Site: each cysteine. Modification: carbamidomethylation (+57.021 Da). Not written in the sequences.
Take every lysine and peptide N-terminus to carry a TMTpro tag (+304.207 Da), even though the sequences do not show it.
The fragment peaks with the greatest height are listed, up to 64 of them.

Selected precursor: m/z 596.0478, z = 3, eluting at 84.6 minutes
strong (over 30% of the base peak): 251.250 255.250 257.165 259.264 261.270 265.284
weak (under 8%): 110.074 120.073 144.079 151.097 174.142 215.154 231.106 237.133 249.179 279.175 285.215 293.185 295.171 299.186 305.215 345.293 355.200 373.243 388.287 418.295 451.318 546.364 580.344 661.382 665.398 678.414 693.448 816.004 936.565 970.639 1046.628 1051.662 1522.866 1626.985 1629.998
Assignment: LQDKIEK
Confidence: high, 85%
Theoretical neutral mass: 1785.1182 Da
Precursor error: +1.9 ppm
Bonds covered: 5 of 6
Neutral mass: 1785.122 Da
Interpreted peaks: 693.45 is y3 | 661.38 is b3 | 418.30 is b1 | 305.22 is whole tag | 546.36 is b2 | 451.32 is y1

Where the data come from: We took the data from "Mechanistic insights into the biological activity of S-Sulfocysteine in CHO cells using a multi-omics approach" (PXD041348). The analysed material came from Cricetulus griseus. Sample details: run type: fraction series; strain: CHO-K1 GS; material: cells; extract: tryptic peptides, high pH reversed-phase fraction; fraction: fraction 3. Proteins were proteolysed with trypsin. The measurements were made on timsTOF Pro.